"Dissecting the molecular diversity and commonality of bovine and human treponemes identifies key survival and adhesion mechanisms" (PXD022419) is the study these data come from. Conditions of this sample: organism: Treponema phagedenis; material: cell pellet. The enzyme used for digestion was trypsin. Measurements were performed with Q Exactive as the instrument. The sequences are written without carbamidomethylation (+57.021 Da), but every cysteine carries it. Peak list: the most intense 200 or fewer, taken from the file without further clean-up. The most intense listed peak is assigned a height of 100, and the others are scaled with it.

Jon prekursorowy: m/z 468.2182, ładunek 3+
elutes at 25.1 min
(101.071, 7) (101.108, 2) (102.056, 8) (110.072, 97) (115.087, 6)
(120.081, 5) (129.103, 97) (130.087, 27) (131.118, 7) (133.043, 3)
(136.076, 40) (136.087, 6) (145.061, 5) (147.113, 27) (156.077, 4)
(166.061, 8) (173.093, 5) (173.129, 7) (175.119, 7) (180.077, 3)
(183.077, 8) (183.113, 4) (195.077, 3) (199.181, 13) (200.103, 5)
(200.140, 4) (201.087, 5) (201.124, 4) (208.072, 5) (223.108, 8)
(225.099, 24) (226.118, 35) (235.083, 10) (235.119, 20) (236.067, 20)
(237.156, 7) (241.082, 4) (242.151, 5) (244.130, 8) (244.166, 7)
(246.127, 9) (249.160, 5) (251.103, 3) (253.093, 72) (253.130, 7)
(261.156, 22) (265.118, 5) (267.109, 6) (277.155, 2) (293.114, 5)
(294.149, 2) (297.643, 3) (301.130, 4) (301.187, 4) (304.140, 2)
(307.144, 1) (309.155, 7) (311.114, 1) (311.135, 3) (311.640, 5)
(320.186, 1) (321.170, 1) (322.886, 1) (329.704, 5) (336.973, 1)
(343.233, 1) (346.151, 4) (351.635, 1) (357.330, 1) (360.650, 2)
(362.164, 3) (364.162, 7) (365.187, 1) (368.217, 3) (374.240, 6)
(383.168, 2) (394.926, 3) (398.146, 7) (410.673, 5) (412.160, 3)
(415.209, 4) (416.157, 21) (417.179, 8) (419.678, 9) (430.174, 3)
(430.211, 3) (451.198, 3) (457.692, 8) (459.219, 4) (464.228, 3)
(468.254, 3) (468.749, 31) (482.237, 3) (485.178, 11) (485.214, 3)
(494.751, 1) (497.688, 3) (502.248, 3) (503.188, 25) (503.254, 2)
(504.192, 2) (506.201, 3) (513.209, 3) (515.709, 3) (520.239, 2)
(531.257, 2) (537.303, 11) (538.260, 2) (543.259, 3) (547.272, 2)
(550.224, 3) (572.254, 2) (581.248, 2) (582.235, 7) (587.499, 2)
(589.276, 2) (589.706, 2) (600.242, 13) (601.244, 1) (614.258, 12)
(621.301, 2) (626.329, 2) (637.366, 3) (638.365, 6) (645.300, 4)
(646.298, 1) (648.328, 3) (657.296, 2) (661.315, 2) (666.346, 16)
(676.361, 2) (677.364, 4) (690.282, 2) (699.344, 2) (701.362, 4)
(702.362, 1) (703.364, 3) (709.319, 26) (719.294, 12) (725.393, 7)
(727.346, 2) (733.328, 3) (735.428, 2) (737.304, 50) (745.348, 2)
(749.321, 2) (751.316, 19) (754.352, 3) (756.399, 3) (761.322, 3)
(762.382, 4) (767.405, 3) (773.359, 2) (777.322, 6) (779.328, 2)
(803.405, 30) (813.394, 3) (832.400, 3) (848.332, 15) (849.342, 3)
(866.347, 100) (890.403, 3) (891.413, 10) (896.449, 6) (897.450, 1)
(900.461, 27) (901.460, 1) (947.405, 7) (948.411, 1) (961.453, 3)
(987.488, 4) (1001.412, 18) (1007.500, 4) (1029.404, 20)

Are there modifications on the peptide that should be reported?
Yes, the peptide has deamidation on N1.

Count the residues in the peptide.
Residues: 11.

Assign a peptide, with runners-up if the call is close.
N(deam)HYSPHEYLNK
P(correct): 0.99

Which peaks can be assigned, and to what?
101.108 [imm. K]; 102.056 [imm. E]; 110.072 [imm. H]; 129.103 [y1-18]; 130.087 [y1-17]; 136.076 [imm. Y]; 147.113 [y1]; 223.108 [YS-28 internal]; 225.099 [a2]; 235.083 [b2-18]; 235.119 [PH internal]; 236.067 [b2-17]; 244.130 [y2-17]; 249.160 [YL-28 internal]; 251.103 [YS internal]; 253.093 [b2]; 261.156 [y2]; 265.118 [EY-28 internal]; 267.109 [HE internal]; 277.155 [YL internal]; 293.114 [EY internal]; 301.130 [HY internal]; 346.151 [PHE-18 internal]; 364.162 [PHE internal]; 374.240 [y3]; 398.146 [b3-18]; 412.160 [HEY-18 internal]; 416.157 [b3]; 430.174 [HEY internal]; 485.178 [b4-18]; 485.214 [HYSP internal]; 503.188 [b4]; 504.192 [b4 M+1]; 506.201 [b8-18^2+]; 520.239 [EYLN internal]; 537.303 [y4]; 543.259 [HEYL internal]; 582.235 [b5-18]; 600.242 [b5]; 601.244 [b5 M+1]; 666.346 [y5]; 719.294 [b6-18]; 737.304 [b6]; 754.352 [PHEYLN internal]; 803.405 [y6]; 848.332 [b7-18]; 849.342 [b7-18 M+1]; 866.347 [b7]; 900.461 [y7]; 901.460 [y7 M+1]; 987.488 [y8]; 1001.412 [a8]; 1029.404 [b8]

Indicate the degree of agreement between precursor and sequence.
theoretical_mz=468.2177; error=+1.0 ppm.